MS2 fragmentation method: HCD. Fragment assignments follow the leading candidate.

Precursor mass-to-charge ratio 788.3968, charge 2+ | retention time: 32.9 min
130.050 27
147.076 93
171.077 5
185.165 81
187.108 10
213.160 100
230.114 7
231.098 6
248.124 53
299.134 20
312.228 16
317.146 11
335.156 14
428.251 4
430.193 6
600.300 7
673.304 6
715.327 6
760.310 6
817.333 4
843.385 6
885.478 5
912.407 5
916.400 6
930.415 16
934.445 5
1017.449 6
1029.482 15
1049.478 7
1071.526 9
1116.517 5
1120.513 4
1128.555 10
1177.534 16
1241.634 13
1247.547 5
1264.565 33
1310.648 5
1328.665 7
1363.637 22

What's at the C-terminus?
Glutamine (Q)

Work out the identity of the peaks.
| m/z | ion |
|---|---|
| 147.076 | y1 +Q |
| 248.124 | y2 +T |
| 335.156 | y3 +S |
| 934.445 | y9 |
| 1049.478 | y10 +D |
| 1120.513 | y11 +A |
| 1177.534 | y12 +G |
| 1264.565 | y13 +S |
| 1363.637 | y14 +V |
| 213.160 | b2 +LV |
| 312.228 | b3 +V |
| 885.478 | b9 |
| 1071.526 | b11 +GE |
| 1128.555 | b12 +G |
| 1241.634 | b13 +L |
| 1328.665 | b14 +S |
| 130.050 | y1-NH3 |
| 230.114 | y2-H2O |
| 231.098 | y2-NH3 |
| 317.146 | y3-H2O |
| 1247.547 | y13-NH3 |
| 1310.648 | b14-H2O |
| 185.165 | a2 |
| 187.108 | internal VS |
| 430.193 | internal ADKD |

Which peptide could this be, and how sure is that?
LVVSGADKDGEGLSTQ [99%]

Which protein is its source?
Desmoglein-3 (DSG3, P32926), residues 235 to 250.

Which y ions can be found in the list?
y1, y2, y3, y9, y10, y11, y12, y13 and y14.

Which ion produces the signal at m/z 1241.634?
Ion b13 is the peak at m/z 1241.634: the first 13 residues (LVVSGADKDGEGL), charge 1+.

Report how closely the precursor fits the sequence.
The deviation from the calculated m/z of 788.3967 is +0.2 ppm.